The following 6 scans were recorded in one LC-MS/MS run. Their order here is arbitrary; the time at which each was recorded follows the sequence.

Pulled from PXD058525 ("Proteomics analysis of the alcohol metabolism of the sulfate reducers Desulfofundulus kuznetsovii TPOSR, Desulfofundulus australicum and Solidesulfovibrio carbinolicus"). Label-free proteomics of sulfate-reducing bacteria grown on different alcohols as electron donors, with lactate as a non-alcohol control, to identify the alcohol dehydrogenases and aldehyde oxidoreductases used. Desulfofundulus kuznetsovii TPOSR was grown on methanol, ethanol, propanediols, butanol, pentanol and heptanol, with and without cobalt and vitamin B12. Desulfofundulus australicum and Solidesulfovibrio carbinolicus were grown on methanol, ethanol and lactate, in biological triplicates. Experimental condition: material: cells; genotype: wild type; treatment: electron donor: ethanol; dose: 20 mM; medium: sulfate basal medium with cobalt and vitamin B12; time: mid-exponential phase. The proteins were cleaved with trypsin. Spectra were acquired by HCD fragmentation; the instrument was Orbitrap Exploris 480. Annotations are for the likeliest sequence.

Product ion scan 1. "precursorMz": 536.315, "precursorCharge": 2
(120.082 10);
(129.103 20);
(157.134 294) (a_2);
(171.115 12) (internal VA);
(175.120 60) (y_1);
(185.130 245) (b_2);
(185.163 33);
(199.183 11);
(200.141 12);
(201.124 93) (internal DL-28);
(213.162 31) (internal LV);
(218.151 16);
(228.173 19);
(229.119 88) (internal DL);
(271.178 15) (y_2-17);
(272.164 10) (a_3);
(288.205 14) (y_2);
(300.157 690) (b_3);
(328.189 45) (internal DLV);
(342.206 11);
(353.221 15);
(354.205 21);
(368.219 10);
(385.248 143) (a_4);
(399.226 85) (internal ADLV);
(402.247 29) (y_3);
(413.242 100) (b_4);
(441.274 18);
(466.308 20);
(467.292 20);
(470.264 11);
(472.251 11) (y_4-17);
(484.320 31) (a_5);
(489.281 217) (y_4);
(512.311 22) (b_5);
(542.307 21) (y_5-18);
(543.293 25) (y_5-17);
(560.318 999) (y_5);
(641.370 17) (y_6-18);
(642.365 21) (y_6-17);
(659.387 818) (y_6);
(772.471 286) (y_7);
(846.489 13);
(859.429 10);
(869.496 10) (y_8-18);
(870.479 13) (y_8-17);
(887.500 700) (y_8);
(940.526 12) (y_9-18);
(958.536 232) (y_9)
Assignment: LADLVASNLR
Probability: 99%
Other contenders: n/a
tR = 23.6 min

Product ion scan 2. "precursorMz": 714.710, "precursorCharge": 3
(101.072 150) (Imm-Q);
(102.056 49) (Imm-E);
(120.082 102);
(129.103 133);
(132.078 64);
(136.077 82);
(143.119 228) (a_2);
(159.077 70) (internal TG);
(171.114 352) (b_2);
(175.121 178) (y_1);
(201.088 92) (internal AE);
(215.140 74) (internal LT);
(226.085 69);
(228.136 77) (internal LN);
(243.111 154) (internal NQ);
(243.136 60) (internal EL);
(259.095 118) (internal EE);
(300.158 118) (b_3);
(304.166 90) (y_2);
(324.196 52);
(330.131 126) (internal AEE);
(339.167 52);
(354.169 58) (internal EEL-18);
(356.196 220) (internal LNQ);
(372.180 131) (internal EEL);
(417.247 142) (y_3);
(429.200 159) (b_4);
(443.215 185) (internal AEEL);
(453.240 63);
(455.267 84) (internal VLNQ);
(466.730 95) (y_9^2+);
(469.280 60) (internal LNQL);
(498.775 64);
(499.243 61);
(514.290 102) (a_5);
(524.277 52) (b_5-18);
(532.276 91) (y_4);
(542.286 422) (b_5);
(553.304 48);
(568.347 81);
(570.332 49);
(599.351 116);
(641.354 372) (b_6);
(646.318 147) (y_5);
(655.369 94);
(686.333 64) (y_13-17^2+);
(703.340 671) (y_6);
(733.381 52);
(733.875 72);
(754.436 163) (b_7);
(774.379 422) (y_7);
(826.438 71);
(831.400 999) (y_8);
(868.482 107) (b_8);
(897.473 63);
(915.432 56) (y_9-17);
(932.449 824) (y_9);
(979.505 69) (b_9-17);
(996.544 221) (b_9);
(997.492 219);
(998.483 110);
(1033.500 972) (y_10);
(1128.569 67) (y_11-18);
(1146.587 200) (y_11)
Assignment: VAEELVLNQLTTGAGNDIER
Probability: 99%
Other contenders: n/a
tR = 32.4 min

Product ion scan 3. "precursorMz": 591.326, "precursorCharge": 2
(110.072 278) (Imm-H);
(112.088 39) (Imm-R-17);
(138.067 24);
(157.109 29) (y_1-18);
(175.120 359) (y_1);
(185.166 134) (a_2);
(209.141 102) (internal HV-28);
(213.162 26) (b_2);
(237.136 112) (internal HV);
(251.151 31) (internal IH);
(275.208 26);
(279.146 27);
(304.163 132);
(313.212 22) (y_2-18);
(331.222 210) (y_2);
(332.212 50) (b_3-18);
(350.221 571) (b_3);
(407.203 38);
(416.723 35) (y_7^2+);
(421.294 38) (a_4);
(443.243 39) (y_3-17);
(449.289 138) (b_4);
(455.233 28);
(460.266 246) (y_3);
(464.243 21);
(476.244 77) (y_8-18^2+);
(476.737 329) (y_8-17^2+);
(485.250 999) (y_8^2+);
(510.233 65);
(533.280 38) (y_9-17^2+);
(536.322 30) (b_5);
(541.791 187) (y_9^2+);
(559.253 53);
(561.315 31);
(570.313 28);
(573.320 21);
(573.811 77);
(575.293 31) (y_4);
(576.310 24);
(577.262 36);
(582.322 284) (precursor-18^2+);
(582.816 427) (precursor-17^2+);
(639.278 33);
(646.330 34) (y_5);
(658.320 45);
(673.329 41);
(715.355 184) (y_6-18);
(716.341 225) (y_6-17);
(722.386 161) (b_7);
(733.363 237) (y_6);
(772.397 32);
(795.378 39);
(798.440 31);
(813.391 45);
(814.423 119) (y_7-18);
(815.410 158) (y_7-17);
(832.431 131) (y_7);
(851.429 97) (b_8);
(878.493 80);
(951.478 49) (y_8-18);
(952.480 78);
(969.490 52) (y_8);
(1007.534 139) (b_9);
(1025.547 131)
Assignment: VIHVSADERR
Probability: 99%
Other contenders: n/a
tR = 6.9 min

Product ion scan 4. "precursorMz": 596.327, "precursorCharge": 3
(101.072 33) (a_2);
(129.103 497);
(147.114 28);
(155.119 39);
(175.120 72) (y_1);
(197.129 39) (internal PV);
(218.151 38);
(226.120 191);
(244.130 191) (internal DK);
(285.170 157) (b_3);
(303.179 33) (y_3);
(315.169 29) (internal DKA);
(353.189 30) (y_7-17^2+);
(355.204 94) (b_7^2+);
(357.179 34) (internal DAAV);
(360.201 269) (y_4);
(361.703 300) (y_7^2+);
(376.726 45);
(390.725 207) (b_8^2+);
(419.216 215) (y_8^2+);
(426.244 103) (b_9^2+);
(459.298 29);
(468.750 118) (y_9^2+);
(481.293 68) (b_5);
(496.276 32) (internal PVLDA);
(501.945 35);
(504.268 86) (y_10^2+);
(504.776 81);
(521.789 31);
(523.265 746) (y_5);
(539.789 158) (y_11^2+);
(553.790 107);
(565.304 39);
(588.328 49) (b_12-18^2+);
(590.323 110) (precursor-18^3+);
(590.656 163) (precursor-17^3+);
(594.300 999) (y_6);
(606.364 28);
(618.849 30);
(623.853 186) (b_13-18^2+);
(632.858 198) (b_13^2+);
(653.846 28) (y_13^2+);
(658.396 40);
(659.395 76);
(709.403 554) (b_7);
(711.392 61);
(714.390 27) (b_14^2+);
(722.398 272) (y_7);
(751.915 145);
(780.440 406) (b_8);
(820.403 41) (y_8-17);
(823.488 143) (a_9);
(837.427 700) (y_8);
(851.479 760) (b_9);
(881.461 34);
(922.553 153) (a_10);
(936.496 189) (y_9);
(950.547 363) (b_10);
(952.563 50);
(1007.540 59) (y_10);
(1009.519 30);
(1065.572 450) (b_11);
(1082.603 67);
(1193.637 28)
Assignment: AGRPVLDAAVDKAYGGAR
Probability: 99%
Other contenders: n/a
Likely co-fragmented peptide: SPQQM[+15.9949]FGALAK (2+, m/z 597.31): y_1 147.11, y_2 218.15, y_5 459.30, y_6 606.36, y_8 881.46, y_9 1009.52
tR = 18.2 min

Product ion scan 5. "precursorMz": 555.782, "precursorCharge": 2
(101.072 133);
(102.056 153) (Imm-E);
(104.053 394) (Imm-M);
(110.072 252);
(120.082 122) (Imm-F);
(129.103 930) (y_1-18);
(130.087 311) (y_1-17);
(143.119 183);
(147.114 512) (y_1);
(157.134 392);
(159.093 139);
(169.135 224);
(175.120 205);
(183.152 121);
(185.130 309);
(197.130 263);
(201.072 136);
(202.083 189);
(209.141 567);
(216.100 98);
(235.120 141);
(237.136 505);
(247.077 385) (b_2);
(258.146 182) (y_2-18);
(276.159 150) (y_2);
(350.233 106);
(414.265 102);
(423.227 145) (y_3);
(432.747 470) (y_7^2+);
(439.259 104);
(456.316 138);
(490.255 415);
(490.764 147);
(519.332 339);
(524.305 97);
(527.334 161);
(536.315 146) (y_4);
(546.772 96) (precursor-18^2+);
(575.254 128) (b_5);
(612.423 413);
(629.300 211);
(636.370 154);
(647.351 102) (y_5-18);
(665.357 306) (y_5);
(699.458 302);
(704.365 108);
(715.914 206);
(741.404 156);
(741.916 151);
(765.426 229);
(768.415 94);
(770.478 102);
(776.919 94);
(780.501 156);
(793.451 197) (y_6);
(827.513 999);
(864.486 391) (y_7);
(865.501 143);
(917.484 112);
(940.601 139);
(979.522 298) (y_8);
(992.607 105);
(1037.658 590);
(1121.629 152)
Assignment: MDAKELFEK
Probability: 99%
Other contenders: n/a
tR = 21.3 min

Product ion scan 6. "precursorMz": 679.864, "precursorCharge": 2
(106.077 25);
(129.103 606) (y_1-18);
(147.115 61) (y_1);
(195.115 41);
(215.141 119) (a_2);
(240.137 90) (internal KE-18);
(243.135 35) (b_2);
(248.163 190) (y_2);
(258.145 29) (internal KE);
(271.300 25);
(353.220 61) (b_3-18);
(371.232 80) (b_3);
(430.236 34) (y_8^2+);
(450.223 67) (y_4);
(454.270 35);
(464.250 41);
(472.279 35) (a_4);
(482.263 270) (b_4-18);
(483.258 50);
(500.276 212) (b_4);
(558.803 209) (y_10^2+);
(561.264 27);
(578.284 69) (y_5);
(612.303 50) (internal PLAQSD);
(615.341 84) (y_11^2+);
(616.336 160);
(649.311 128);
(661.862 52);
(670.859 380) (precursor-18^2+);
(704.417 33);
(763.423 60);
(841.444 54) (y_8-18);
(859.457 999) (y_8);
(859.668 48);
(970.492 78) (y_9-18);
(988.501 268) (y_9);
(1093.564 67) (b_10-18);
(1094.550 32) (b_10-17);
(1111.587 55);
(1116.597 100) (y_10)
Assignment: ELKEPLAQSDTK
Probability: 99%
Other contenders: n/a
tR = 10.9 min